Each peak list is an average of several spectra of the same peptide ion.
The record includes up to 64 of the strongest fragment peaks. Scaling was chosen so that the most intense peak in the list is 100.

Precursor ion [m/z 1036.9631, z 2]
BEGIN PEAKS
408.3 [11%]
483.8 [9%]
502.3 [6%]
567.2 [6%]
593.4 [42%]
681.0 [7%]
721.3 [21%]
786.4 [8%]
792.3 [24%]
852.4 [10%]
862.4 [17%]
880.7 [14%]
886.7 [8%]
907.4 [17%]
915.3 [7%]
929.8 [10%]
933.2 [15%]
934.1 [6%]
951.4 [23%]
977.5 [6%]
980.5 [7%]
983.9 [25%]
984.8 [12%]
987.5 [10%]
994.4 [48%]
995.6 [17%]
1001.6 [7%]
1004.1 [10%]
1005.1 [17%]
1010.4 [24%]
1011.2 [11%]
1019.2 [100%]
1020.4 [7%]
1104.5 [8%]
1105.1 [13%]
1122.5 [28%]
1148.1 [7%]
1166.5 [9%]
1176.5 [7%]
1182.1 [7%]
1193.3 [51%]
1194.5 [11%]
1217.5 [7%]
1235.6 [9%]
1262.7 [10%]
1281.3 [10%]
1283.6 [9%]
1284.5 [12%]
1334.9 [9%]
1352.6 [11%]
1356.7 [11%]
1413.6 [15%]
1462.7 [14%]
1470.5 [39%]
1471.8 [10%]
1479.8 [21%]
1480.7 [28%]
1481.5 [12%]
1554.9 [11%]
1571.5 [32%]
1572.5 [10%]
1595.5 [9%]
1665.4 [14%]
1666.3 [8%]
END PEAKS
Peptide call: [+42.0106]-ATSTVTGGYAQSDAQGQM[+15.9949]NK
Reliability: secure, 99%
Mods: acetylation on the N-terminus and oxidation on M18 | Bond coverage: 15 of 19 | Protein: Outer membrane protein X (ompX, P0A917) | Residues: 24-43 | Residues whose order the peaks leave open: T4-V5, G16-Q17, M18-K20
Fragment assignments: 408.3 = y3; 593.4 = y5; 721.3 = y6; 792.3 = y7; 907.4 = y8; 994.4 = y9; 1122.5 = y10; 1193.3 = y11; 1356.7 = y12; 1413.6 = y13; 1470.5 = y14; 1571.5 = y15; 786.4 = y15^2; 886.7 = y17^2; 929.8 = y18^2; 980.5 = y19^2; 502.3 = b5; 951.4 = b10; 1166.5 = b12; 1352.6 = b14; 1480.7 = b15; 977.5 = y9-17; 1104.5 = y10-18; 1176.5 = y11-17; 862.4 = b9-18; 1462.7 = b15-18; 852.4 = a9; 995.6 = y9+i; 1194.5 = y11+i; 1481.5 = b15+i; 1572.5 = y15+i

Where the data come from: Organism(s): Escherichia coli. Spectra were acquired by CID fragmentation. Fragment tolerance: 0.5 m/z.